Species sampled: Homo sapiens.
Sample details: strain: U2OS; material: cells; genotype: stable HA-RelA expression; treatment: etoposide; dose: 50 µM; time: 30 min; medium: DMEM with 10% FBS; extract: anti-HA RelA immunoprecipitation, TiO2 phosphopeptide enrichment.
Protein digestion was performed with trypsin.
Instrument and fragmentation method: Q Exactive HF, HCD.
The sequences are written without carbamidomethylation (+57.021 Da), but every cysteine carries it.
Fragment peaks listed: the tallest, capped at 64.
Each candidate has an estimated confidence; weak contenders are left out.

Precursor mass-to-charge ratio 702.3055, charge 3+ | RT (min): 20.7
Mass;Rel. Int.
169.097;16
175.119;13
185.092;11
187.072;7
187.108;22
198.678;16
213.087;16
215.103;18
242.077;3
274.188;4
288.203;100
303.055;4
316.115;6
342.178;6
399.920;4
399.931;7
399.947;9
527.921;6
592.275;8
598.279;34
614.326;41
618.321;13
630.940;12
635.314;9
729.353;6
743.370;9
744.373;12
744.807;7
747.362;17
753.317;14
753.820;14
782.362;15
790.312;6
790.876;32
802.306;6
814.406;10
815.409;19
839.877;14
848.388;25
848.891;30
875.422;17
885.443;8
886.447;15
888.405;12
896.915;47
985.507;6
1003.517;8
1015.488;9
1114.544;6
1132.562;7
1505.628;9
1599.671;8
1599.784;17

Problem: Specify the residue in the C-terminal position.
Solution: Arginine (R).

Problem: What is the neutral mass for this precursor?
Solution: Subtract 1.00728 from the m/z and multiply the result by 3: 2103.895 Da.

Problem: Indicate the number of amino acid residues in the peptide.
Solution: It has 17 residues.

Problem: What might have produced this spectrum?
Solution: VDPDS(ph)QNHEKQESQDLR [0.99]

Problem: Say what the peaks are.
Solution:
175.12 y1
288.20 y2
618.32 y5
747.36 y6
875.42 y7
1003.52 y8
1132.56 y9
635.31 y10++
630.94 y15+++
215.10 b2
729.35 y6-H2O
985.51 y8-H2O
1114.54 y9-H2O
790.88 y13-H3PO4++
848.39 y14-H3PO4++
896.92 y15-H3PO4++
187.11 a2
185.09 int. DP-CO
213.09 int. DP
848.89 y14-H3PO4++ M+1
Probably mixed in: DSGEEAAEPSAPSR [z=2] - y6 614.33, y7 743.37, y8 814.41, y9 885.44